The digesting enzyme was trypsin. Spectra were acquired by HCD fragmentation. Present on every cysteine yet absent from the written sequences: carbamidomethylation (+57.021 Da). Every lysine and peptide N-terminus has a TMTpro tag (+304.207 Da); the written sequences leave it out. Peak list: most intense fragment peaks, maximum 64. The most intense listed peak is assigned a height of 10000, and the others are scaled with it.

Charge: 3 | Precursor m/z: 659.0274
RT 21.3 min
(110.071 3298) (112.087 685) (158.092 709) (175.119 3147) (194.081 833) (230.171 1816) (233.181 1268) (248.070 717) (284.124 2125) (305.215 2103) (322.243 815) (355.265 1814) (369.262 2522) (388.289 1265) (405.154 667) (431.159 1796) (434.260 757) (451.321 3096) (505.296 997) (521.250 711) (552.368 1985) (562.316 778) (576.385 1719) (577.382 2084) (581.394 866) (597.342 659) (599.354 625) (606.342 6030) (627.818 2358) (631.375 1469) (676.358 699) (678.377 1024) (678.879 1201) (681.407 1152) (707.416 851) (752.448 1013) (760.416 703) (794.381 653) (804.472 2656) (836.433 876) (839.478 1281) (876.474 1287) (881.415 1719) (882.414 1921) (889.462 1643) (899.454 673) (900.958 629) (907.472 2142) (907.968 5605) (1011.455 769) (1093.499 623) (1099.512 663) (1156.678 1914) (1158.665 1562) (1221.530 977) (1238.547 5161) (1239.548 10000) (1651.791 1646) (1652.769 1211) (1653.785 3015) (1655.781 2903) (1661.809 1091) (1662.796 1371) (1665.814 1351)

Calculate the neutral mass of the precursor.
1974.060 Da, calculated as (m/z − 1.00728) × 3.

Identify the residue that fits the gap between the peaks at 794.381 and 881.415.
Gap: 87.034 | Match: serine (S) | Residue mass: 87.032

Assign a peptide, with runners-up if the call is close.
KPMESSSVVSCR - 99%

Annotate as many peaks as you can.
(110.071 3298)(?) (112.087 685)(Imm-R-17) (158.092 709)(y1-17) (175.119 3147)(y1) (194.081 833)(?) (230.171 1816)(?) (233.181 1268)(?) (248.070 717)(?) (284.124 2125)(?) (305.215 2103)(whole tag) (322.243 815)(?) (355.265 1814)(?) (369.262 2522)(b1^2) (388.289 1265)(?) (405.154 667)(y3-17) (431.159 1796)(?) (434.260 757)(?) (451.321 3096)(?) (505.296 997)(?) (521.250 711)(y4) (552.368 1985)(?) (562.316 778)(?) (576.385 1719)(?) (577.382 2084)(?) (581.394 866)(?) (597.342 659)(?) (599.354 625)(?) (606.342 6030)(?) (627.818 2358)(?) (631.375 1469)(?) (676.358 699)(?) (678.377 1024)(b7^2) (678.879 1201)(b7^2 isotope) (681.407 1152)(?) (707.416 851)(?) (752.448 1013)(?) (760.416 703)(?) (794.381 653)(y7) (804.472 2656)(?) (836.433 876)(?) (839.478 1281)(?) (876.474 1287)(?) (881.415 1719)(y8) (882.414 1921)(y8 isotope) (889.462 1643)(?) (899.454 673)(?) (900.958 629)(?) (907.472 2142)(?) (907.968 5605)(?) (1011.455 769)(?) (1093.499 623)(?) (1099.512 663)(?) (1156.678 1914)(?) (1158.665 1562)(?) (1221.530 977)(y11-17) (1238.547 5161)(y11) (1239.548 10000)(?) (1651.791 1646)(?) (1652.769 1211)(?) (1653.785 3015)(?) (1655.781 2903)(?) (1661.809 1091)(?) (1662.796 1371)(?) (1665.814 1351)(?)

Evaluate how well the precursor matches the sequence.
Taking 659.0247 as the calculated m/z, the error equals +4.1 ppm.

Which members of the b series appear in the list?
b1 and b7.

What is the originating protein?
Cell division cycle-associated protein 2 (CDCA2, Q69YH5), residues 814 to 825.

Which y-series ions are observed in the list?
y1, y4, y7, y8 and y11.